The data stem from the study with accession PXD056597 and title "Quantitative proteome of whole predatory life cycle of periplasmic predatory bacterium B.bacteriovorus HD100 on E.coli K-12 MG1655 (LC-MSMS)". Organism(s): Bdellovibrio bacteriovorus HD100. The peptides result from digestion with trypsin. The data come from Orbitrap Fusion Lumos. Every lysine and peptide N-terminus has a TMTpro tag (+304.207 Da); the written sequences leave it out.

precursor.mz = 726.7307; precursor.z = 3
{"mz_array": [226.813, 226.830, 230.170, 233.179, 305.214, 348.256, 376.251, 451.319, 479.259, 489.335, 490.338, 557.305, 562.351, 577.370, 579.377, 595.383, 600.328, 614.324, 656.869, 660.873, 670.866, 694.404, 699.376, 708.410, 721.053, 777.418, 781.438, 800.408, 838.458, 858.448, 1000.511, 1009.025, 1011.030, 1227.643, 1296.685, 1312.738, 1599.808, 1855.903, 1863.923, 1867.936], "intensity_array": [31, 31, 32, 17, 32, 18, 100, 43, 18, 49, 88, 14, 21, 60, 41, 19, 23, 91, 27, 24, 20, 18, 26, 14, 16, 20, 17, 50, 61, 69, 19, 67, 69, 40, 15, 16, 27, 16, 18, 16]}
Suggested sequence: DRFAYVGNIGSDQK 99%
PTMs: only the fixed ones
Molecular formula: C84[13C]14H154N22[15N]4O29
Precursor error: -1.1 ppm
Intensity explained: 40%
Backbone bonds with an ion: 8 of 13
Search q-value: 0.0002
Organism: Bdellovibrio bacteriovorus
Neutral mass: 2177.170 Da
Residues whose order the peaks leave open: D1-Y5, V6-G7
Fragment assignments: cleaved tag 305.214, y1 451.319, b5²⁺ 479.259, b7²⁺ 557.305, y2-NH3 562.351, y2 579.377, b8²⁺ 614.324, b9²⁺ 670.866, y3 694.404, b10²⁺ 699.376, precursor-NH3³⁺ 721.053, b4-NH3 777.418, y4 781.438, b12²⁺ 800.408, y5 838.458, b8 1227.643, b12 1599.808